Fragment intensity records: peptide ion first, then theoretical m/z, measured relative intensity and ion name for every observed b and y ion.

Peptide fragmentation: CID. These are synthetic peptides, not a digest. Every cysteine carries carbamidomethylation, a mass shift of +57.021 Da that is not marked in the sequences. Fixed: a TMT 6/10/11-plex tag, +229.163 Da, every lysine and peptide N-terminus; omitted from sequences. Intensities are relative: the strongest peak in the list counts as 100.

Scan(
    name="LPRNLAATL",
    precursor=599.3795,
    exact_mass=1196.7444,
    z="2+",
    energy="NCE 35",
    mz_array=[233.150,343.254,355.729,412.271,440.307,447.790,483.308,533.832,710.451,758.452,823.535,855.505,894.572,965.609,1066.657],
    intensity_array=[12,38,11,8,4,18,41,70,1,3,4,100,11,24,4],
    ann=["y2","b1","b4++","b5++","b2","b6++","b7++","b8++","b4","y7","b5","y8","b6","b7","b8"]
)

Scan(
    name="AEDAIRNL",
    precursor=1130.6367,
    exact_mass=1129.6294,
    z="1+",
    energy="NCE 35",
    mz_array=[402.246,430.250,515.330,545.277,586.367,616.314,701.394,729.398,830.437,885.499,999.542],
    intensity_array=[2,4,3,27,100,12,39,14,2,31,37],
    ann=["y3","b2","y4","b3","y5","b4","y6","b5","y7","b6","b7"]
)

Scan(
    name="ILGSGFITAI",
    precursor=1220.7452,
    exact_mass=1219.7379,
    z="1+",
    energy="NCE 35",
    mz_array=[343.254,456.338,513.360,600.392,657.413,804.482,878.498,917.566,1018.613,1089.651],
    intensity_array=[2,12,8,12,23,86,5,100,72,71],
    ann=["b1","b2","b3","b4","b5","b6","y9","b7","b8","b9"]
)

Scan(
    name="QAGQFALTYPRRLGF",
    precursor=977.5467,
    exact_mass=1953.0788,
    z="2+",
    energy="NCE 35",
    mz_array=[358.229,429.266,486.287,492.293,614.346,670.877,731.904,734.907,745.447,761.414,763.417,798.936,809.954,832.451,866.496,895.007,908.510,945.536,1009.558,1046.583,1122.642,1193.679,1209.646,1340.747,1462.800,1525.827,1596.865],
    intensity_array=[28,21,10,21,41,14,7,7,28,41,10,10,38,52,21,59,17,100,10,38,10,14,21,10,10,7,10],
    ann=["b1","b2","b3","y4","b4","y11++","b11++","y12++","y6","b5","y13++","y14++","b12++","b6","b13++","b14++","y7","b7","y8","b8","y9","y10","b9","y11","b11","y13","y14"]
)